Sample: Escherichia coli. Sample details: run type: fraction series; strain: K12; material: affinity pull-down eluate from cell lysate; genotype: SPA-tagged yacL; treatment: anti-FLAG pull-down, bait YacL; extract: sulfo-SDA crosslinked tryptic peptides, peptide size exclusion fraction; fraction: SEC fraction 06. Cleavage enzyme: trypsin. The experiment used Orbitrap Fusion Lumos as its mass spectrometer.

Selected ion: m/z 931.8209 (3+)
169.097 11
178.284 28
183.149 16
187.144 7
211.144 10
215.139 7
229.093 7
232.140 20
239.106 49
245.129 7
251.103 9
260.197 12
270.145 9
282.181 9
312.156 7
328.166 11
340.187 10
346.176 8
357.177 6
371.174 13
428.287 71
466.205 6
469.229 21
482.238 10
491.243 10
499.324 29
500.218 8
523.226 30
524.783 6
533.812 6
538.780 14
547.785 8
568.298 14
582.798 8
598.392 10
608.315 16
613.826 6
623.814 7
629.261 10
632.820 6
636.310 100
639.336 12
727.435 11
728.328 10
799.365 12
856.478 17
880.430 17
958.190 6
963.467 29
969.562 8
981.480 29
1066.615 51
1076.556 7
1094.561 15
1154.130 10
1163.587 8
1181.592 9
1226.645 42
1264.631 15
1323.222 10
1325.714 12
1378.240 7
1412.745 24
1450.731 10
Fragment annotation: 169.097 -> internal-AP | 183.149 -> internal-IP-28 | 187.144 -> internal-TL-28 | 211.144 -> internal-IP | 215.139 -> internal-TL | 245.129 -> internal-PF | 260.197 -> y2 | 282.181 -> internal-PAI | 328.166 -> internal-PFT-18 | 340.187 -> internal-PIE | 346.176 -> internal-PFT | 371.174 -> internal-C[+57.0215]PI | 428.287 -> y4 | 466.205 -> b5 | 469.229 -> internal-PIEE | 482.238 -> b10-18^2 | 491.243 -> b10^2 | 499.324 -> y5 | 500.218 -> internal-C[+57.0215]PIE | 523.226 -> b6 | 533.812 -> y10^2 | 538.780 -> b11-18^2 | 547.785 -> b11^2 | 568.298 -> internal-PIEEV | 598.392 -> y6 | 608.315 -> a7 | 613.826 -> y11^2 | 632.820 -> b13-18^2 | 636.310 -> b7 | 639.336 -> internal-PIEEVA | 727.435 -> y7 | 856.478 -> y8 | 880.430 -> b9 | 963.467 -> b10-18 | 969.562 -> y9 | 981.480 -> b10 | 1066.615 -> y10 | 1076.556 -> b11-18 | 1094.561 -> b11 | 1163.587 -> b12-18 | 1181.592 -> b12 | 1226.645 -> y11 | 1264.631 -> b13-18 | 1325.714 -> y12 | 1412.745 -> y13 | 1450.731 -> b15-18
Possible sequences:
#1 AADAHGIPFTLSTVSVC[+57.0215]PIEEVAPAIK (0.99)
Modifications: carbamidomethylation on C17; Formula: C125H201N31O39S; Monoisotopic mass: 2792.4419 Da; Intensity explained: 78%; Bonds covered: 18 of 26; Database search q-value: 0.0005; Protein: L-lactate dehydrogenase (lldD, Q8XDF7); Protein positions: 95-121; Protein's organism: Escherichia coli; Neutral mass: 2792.441 Da; Order taken from the database: A1-H5, P8-F9, T13-V14, P24-A25, I26-K27